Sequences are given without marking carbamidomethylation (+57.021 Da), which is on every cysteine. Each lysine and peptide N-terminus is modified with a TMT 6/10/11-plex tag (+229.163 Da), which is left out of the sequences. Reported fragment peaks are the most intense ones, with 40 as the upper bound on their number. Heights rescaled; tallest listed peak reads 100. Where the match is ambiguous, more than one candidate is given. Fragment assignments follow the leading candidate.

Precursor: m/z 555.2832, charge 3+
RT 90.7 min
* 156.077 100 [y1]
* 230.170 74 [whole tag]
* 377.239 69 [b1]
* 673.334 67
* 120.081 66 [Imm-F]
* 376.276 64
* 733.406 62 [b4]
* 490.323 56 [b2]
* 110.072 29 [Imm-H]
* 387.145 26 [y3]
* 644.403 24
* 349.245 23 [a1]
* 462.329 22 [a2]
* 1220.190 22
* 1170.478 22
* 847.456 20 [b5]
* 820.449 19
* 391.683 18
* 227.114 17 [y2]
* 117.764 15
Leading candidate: FIQDNIFGICAH [99%]
Molecular formula: C73[13C]4H115N18[15N]O20S
Precursor error: -6.8 ppm
Cleavages seen: 7 of 11
Organism: Danio rerio
Precursor neutral mass: 1662.828 Da
Peptide ends: one end was not made by the enzyme
Residues the ladder does not order: Q3-D4, I6-I9

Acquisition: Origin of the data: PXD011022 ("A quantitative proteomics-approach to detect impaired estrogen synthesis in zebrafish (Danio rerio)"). The sample derives from Danio rerio. Recorded for this sample: material: liver; time: 21 days exposure. Cleavage enzyme: trypsin. The instrument used was Q Exactive.